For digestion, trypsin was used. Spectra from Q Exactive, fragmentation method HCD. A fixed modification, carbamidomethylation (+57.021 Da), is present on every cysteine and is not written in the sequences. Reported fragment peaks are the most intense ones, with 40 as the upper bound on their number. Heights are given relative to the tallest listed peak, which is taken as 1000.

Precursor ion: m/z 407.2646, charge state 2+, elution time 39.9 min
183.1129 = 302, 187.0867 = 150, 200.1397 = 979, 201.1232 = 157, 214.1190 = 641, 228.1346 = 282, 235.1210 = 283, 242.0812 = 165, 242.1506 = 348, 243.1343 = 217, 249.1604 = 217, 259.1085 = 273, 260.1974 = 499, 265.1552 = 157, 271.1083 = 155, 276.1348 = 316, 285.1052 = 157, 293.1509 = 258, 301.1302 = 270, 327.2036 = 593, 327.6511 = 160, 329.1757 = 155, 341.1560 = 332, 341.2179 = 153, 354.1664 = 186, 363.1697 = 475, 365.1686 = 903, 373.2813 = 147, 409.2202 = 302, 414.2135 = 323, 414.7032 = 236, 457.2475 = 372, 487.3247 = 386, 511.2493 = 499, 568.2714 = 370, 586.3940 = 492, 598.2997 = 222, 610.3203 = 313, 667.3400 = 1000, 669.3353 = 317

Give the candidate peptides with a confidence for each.
* NLVNLLK - 0.95

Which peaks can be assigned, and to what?
y2 260.20
y3 373.28
y4 487.32
y5 586.39
b2 228.13
b3 327.20
a2 200.14
internal-NLL 341.22